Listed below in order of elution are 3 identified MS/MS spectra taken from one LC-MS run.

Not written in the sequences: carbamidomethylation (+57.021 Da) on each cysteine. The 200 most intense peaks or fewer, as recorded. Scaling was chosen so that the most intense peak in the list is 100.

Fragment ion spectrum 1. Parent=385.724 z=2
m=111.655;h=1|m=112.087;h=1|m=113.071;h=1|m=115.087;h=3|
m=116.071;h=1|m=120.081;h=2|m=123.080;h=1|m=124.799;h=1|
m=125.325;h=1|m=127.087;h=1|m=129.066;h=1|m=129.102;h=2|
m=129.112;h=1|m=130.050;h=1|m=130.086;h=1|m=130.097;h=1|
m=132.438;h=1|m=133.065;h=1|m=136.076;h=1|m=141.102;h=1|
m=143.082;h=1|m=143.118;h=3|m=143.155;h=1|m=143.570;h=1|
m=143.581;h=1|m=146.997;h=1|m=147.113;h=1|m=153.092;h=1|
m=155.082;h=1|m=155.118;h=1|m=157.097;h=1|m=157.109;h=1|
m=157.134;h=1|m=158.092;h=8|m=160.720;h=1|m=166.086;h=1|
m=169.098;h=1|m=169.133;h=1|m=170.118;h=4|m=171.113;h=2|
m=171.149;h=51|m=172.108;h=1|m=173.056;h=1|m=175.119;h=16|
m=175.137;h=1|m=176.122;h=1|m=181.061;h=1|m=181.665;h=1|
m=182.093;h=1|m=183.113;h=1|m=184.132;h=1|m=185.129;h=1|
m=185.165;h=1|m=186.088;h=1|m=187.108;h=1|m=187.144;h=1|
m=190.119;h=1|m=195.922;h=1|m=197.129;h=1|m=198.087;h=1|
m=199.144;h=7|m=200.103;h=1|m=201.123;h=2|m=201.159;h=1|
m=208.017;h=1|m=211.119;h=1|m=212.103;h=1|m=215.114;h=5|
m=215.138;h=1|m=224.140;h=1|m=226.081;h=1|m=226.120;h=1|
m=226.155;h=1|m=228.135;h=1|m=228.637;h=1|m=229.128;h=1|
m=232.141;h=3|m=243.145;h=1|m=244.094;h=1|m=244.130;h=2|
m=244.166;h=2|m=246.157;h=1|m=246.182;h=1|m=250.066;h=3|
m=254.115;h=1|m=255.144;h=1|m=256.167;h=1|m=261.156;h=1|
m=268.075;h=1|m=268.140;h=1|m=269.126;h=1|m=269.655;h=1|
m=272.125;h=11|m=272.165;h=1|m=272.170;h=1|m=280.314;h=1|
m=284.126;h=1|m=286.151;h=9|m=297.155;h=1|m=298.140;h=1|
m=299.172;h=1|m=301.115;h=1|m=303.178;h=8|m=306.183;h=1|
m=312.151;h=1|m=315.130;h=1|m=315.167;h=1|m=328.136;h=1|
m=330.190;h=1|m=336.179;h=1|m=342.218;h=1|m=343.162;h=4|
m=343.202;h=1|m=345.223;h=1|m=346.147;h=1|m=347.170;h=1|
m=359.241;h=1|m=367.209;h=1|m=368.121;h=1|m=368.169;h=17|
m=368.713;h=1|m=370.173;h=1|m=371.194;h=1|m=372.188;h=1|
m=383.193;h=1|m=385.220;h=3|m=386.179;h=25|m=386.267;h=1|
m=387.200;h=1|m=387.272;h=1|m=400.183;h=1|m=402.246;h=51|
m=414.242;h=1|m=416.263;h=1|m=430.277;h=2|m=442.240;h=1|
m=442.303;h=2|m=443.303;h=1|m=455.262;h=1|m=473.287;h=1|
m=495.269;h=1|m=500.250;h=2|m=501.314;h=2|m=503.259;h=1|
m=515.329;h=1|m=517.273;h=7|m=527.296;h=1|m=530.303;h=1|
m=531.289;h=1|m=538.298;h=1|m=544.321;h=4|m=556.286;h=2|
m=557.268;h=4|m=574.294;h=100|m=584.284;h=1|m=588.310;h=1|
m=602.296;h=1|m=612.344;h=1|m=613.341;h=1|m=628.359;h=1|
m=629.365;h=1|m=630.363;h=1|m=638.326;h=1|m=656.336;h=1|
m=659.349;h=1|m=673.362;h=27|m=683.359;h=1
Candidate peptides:
- AAADPVVK (0.90)
Ion assignments:
a2	115.087
y1-H2O	129.102
y1-NH3	130.086
b2	143.082
y1	147.113
y2	246.182
y4	442.303
y4 M+1	443.303
y6	628.359
Probable second peptide in the scan: VVGDVAGR (2+, m/z 386.72): y1 175.119, b2 199.144, y2 232.141, b3 256.167, y3 303.178, b4 371.194, y4 402.246, y5 517.273, y6 574.294, y7 673.362

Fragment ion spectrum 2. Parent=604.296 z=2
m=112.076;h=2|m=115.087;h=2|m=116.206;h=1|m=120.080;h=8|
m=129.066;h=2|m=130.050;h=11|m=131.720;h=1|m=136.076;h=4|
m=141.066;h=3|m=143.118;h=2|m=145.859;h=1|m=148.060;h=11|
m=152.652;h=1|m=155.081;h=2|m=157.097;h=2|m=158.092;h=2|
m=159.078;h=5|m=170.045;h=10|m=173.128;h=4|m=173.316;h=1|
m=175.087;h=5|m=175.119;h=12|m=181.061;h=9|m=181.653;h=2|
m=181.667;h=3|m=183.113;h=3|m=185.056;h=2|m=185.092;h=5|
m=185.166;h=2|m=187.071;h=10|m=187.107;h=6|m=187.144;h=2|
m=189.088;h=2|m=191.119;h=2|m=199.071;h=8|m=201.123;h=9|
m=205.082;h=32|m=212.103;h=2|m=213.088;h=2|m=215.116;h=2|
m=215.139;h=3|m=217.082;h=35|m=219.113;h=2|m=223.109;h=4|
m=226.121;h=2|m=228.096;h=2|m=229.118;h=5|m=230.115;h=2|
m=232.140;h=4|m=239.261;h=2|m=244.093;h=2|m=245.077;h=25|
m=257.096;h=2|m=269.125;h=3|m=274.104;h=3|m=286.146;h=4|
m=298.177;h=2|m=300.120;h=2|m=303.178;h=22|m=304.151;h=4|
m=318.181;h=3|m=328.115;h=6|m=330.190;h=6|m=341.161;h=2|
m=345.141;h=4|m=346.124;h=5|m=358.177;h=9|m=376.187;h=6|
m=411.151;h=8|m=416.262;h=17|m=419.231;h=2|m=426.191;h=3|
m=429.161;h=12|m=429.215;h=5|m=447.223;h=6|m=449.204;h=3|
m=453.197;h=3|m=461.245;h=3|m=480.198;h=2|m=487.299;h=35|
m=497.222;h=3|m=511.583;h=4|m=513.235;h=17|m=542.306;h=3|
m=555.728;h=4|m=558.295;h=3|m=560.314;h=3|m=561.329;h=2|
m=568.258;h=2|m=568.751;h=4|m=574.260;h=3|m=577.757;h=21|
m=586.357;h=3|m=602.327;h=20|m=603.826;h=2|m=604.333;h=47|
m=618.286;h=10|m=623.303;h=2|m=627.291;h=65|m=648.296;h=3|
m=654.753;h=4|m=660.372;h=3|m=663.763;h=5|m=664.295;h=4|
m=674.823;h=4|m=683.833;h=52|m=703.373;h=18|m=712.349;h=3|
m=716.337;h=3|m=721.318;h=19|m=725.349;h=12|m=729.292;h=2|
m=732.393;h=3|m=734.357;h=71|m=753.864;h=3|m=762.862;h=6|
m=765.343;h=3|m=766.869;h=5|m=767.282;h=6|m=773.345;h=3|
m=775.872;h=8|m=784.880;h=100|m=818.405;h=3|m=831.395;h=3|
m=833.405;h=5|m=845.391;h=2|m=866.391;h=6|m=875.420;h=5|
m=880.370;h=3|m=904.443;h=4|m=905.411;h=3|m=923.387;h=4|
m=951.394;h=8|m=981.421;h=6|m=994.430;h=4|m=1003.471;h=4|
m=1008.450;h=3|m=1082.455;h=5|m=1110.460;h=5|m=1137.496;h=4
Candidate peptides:
- EVFALSEGAVGE (0.90)
Ion assignments:
Imm-F	120.080
y1-H2O	130.050
y1	148.060
y2-H2O	187.071
a2	201.123
y2	205.082
b2	229.118
y3	304.151
b3-H2O	358.177
b3	376.187
a4	419.231
b4-H2O	429.215
b4	447.223
b5	560.314
b8	833.405
b9	904.443

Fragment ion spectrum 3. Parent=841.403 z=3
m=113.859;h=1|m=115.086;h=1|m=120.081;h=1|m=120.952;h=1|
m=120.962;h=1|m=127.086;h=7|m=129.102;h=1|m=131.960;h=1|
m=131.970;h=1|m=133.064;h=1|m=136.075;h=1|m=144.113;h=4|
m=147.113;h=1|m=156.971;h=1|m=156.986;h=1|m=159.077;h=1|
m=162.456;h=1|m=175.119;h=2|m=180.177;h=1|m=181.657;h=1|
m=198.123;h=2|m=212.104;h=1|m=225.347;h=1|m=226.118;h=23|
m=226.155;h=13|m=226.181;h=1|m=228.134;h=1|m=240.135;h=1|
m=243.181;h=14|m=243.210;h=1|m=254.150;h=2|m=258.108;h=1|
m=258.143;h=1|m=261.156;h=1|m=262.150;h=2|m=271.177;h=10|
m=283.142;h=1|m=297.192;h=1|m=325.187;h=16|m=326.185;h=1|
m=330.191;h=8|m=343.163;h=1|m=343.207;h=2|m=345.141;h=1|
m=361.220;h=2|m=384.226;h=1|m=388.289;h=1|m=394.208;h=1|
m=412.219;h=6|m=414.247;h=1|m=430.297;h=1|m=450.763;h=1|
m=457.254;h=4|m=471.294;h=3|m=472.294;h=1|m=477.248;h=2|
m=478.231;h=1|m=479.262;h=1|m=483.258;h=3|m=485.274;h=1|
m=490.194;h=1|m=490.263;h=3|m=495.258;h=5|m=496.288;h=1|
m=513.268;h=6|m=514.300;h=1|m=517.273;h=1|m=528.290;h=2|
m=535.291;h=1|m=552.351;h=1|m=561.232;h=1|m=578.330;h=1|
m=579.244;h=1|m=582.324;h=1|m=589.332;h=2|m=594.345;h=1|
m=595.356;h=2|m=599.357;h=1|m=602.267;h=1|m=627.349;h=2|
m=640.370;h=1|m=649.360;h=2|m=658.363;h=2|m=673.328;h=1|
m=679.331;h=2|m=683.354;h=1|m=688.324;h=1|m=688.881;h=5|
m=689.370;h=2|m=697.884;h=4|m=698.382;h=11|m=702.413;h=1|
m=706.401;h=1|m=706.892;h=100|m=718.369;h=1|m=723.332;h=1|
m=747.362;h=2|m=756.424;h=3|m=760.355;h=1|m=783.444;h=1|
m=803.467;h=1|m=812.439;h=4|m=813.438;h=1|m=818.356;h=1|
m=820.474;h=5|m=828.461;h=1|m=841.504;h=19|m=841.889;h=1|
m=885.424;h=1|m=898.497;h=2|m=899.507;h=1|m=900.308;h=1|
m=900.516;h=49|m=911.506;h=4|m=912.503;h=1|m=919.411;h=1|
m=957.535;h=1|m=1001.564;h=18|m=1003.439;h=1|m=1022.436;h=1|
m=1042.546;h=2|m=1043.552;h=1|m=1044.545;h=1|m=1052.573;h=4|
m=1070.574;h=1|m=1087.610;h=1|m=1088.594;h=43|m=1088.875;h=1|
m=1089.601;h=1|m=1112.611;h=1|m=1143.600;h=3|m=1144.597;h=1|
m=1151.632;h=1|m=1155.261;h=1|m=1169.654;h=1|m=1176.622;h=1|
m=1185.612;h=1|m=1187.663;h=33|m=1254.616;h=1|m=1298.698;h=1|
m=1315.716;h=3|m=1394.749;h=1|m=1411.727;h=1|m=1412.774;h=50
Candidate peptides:
- ASADAYATAEASAAQTMVNAVNAPAR (0.90)
Ion assignments:
Imm-Y	136.075
b2	159.077
y1	175.119
b3-H2O	212.104
y3-NH3	326.185
y3	343.207
b4	345.141
y4	414.247
y10-NH3(2+)	513.268
y5	528.290
b6-H2O	561.232
b6	579.244
y6	627.349
y7	698.382
y8	812.439
y8 M+1	813.438
y9	911.506
y9 M+1	912.503
b11	1022.436
y10	1042.546
y10 M+1	1043.552
y11	1143.600
y11 M+1	1144.597
y12-NH3	1254.616

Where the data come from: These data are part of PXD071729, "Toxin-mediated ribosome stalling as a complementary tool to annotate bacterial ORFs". Sample: Mycobacterium tuberculosis H37Rv. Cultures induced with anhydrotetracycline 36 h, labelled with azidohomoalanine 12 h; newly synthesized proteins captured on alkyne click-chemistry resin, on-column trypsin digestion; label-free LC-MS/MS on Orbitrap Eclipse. The peptides come from proteins digested with trypsin. Instrument = Orbitrap Eclipse.